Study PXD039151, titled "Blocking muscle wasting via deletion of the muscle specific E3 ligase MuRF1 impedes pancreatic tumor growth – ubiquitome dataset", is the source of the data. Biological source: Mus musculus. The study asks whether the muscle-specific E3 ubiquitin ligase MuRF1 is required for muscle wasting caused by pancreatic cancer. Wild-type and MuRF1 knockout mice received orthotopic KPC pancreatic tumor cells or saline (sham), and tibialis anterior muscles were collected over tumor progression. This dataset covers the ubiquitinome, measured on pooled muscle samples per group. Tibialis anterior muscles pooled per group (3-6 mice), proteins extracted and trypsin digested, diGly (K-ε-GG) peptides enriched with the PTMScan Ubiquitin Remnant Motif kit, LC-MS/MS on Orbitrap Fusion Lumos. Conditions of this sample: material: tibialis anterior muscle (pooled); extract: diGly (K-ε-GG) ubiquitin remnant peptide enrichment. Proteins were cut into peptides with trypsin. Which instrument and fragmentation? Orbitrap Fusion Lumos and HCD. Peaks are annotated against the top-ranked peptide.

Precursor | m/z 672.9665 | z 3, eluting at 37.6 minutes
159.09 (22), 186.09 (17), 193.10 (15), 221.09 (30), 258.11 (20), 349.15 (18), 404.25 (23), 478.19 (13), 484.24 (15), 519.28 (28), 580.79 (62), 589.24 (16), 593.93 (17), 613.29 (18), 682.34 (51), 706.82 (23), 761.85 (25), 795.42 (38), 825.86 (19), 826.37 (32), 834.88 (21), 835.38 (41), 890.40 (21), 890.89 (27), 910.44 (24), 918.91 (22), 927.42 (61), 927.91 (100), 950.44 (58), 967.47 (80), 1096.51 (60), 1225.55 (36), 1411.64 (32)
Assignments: y3 at 404.25, y4 at 519.28, y5 at 682.34, y6 at 795.42, y7 at 910.44, y8 at 967.47, y8²⁺ at 484.24, y9 at 1096.51, y10 at 1225.55, y10²⁺ at 613.29, y11 at 1411.64, y13²⁺ at 834.88, y15²⁺ at 927.42, b2 at 221.09, b3 at 349.15, b4 at 478.19, y8-NH3 at 950.44, y12-NH3²⁺ at 761.85, y13-H2O²⁺ at 825.86, y13-NH3²⁺ at 826.37, y14-NH3²⁺ at 890.40, y15-NH3²⁺ at 918.91, b5-NH3 at 589.24, a2 at 193.10, int GQ at 186.09, int QE at 258.11, imm(W) at 159.09, y13²⁺ isotope at 835.38
Peptide: YGQEQWEEGDLYDKEK (high)
Molecular formula: C89H125N21O33
Theoretical neutral mass: 2015.8749 Da
Error: +1.4 ppm
Bonds covered: 13 of 15
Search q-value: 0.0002
Source protein: Titin (Ttn, A2ASS6)
Residues: 1690-1705
Residues the ladder does not order: K14-K16